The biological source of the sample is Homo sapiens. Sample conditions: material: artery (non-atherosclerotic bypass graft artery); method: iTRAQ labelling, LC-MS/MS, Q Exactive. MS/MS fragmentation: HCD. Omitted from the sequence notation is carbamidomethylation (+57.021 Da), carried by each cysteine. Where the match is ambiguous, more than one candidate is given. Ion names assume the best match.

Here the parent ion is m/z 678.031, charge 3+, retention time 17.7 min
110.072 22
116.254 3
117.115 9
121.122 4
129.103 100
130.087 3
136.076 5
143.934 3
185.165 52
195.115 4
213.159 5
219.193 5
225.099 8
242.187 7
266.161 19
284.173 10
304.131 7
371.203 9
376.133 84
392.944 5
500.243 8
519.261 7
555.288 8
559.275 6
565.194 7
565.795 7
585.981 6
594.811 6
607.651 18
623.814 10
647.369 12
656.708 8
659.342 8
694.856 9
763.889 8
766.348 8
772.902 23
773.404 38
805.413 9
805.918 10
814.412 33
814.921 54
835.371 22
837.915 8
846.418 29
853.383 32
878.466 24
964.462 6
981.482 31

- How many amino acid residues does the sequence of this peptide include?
  It has 18 residues.

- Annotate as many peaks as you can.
  110.072 = Imm-H, 129.103 = y1-H2O, 130.087 = y1-NH3, 185.165 = a2, 213.159 = b2, 266.161 = y2-H2O, 284.173 = y2, 304.131 = internal-M(ox)GV, 371.203 = y3, 500.243 = y4, 555.288 = y9(2+), 623.814 = y10(2+), 659.342 = y11(2+), 694.856 = y12(2+), 763.889 = y14-H2O(2+), 766.348 = y6, 772.902 = y14(2+), 773.404 = y14(2+) M+1, 835.371 = y7-H2O, 837.915 = y15-NH3(2+), 846.418 = y15(2+), 853.383 = y7, 964.462 = y8-NH3, 981.482 = y8

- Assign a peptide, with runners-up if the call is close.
  VIKM(ox)GVAAHKKSHEESHK (confidence 0.99)

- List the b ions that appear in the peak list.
  b2.